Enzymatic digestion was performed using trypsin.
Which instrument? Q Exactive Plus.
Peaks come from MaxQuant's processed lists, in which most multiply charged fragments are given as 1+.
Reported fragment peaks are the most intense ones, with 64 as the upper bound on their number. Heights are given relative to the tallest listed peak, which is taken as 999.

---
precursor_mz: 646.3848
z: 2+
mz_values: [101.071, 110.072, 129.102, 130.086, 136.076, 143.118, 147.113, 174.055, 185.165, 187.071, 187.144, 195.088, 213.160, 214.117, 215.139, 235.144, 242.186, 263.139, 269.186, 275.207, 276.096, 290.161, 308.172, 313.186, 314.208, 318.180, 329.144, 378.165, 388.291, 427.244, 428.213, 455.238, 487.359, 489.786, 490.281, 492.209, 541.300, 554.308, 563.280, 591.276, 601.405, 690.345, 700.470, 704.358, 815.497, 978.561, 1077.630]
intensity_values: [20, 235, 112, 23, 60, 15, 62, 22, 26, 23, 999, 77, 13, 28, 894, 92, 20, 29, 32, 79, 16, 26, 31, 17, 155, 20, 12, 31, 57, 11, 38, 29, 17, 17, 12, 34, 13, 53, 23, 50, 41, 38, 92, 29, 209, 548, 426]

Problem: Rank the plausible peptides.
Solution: TLVYDVNVIKK [99%]

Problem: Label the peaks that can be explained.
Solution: 147.113 is y1; 275.207 is y2; 388.291 is y3; 487.359 is y4; 601.405 is y5; 700.470 is y6; 815.497 is y7; 978.561 is y8; 489.786 is y8^2+; 1077.630 is y9; 215.139 is b2; 314.208 is b3; 129.102 is y1-H2O; 130.086 is y1-NH3; 187.144 is a2; 185.165 is int. LV-CO; 213.160 is int. LV; 214.117 is int. VN; 235.144 is int. VY-CO; 242.186 is int. IK; 263.139 is int. VY; 313.186 is int. VNV; 329.144 is int. DVN; 378.165 is int. VYD; 428.213 is int. DVNV; 492.209 is int. YDVN; 136.076 is immonium Y

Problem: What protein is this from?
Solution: Peptidyl-prolyl cis-trans isomerase (NVIE_012080, A0A060HPH9), residues 132 to 142.

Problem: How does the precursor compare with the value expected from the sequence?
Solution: Against the calculated m/z of 646.3846, the error is +0.2 ppm.

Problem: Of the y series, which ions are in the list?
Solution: y1, y2, y3, y4, y5, y6, y7, y8 and y9.